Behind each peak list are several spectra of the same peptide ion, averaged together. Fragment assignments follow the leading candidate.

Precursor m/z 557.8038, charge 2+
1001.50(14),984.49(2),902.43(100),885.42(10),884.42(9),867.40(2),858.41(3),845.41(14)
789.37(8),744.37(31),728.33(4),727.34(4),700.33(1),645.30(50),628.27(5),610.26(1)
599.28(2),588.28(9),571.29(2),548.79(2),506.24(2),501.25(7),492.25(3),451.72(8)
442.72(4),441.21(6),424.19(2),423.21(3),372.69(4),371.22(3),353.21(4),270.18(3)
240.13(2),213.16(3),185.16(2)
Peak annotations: 441.21 y3 +HER, 588.28 y4 +F, 645.30 y5 +G, 744.37 y6 +V, 372.69 y6++, 845.41 y7 +T, 423.21 y7++, 902.43 y8 +G, 451.72 y8++, 1001.50 y9 +V, 501.25 y9++, 213.16 b2 +LV, 270.18 b3 +G, 371.22 b4 +T, 424.19 y3-NH3, 628.27 y5-NH3, 727.34 y6-NH3, 884.42 y8-H2O, 885.42 y8-NH3, 442.72 y8-H2O++, 492.25 y9-H2O++, 353.21 b4-H2O, 185.16 a2, 548.79 precursor-H2O++
Rank 1: LVGTVGFHER - secure, 99%
Modifications: none
Theoretical neutral mass: 1113.5931 Da
Explained intensity: 91%
Stretches of unproven order: H8-R10

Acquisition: Organism(s): Zea mays. Peptide fragmentation: CID.